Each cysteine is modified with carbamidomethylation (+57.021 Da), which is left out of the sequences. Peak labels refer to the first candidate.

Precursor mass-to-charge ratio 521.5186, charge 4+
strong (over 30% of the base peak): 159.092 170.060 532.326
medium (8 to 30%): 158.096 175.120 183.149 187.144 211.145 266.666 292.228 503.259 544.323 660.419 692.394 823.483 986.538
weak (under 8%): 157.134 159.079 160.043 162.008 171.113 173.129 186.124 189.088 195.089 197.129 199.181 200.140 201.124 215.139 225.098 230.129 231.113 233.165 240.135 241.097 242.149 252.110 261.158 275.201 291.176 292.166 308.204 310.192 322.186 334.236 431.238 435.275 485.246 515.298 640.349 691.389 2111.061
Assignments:
| m/z | ion |
|---|---|
| 159.079 | internal AS |
| 159.092 | imm. W |
| 175.120 | y_1 |
| 183.149 | internal PL-CO |
| 189.088 | internal ST |
| 211.145 | internal PL |
| 225.098 | internal SH |
| 230.129 | a_2 |
| 233.165 | internal LF-CO |
| 252.110 | internal HN |
| 261.158 | internal LF |
| 266.666 | y_4^2 |
| 292.166 | internal YK |
| 322.186 | y_2 |
| 435.275 | y_3 |
| 515.298 | y_4-NH3 |
| 532.326 | y_4 |
| 660.419 | y_5 |
| 823.483 | y_6 |
| 986.538 | y_7 |
Possible sequences:
- WASTSHNIAEYYKPLFR [90%]
Formula: C98H139N25O26
Cleavages seen: 7 of 16
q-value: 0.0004
Measured neutral mass: 2082.045 Da
Order not shown by the fragments: W1-E10

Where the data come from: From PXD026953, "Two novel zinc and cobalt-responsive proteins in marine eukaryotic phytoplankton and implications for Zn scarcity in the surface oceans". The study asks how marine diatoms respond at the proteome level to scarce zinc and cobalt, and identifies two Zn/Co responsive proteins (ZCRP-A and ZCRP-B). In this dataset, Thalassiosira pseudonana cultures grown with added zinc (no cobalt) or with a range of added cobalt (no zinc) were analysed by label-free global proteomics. Sample conditions: organism: Thalassiosira pseudonana; strain: CCMP1335; material: whole cells; treatment: cobalt added (no zinc); time: log phase; medium: EDTA-buffered trace metal seawater medium. Digestion: trypsin. Data acquired on Q Exactive.